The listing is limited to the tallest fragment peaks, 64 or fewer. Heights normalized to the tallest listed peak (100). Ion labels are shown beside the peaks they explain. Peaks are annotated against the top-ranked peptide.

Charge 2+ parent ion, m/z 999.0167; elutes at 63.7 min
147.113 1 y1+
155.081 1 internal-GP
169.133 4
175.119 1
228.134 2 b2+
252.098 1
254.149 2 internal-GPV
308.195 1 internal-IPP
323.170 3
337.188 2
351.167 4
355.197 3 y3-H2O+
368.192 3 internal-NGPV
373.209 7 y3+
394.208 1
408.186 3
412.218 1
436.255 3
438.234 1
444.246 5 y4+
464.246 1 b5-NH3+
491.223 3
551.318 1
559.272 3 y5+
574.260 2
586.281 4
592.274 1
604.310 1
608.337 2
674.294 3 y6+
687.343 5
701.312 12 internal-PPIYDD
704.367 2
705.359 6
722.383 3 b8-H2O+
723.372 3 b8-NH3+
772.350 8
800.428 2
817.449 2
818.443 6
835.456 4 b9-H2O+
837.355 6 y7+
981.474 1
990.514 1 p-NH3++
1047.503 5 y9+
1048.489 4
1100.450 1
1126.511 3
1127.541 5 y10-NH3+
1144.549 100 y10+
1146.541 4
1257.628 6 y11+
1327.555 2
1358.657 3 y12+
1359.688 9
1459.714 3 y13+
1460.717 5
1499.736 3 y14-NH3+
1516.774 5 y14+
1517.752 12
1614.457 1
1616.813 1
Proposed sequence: INGPVGTTIPPIYDDAPEK, 0.99
Formula: C90H141N21O30 | Precursor mass error: +1.8 ppm | Intensity explained: 63% | Cleavages seen: 13 of 18 | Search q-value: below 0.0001 | Protein: Exoribonuclease phosphorolytic domain-containing protein (SMACR_03807, A0A8S9A7A2) | Location: 7-25 | Taxon: Sordaria macrospora | Neutral mass: 1996.019 Da | Stretches of unproven order: I1-N2, G3-V5, P11-I12, P17-E18

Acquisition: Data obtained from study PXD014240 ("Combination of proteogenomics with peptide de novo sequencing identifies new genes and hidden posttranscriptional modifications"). The sample was prepared from Sordaria macrospora. Recorded for this sample: strain: R19027 (wild type); genotype: wild type; genome: PRJNA391581; material: mycelium; time: 7 days; medium: BMM liquid medium; method: trypsin digestion, pH 8. Proteins were proteolysed with trypsin.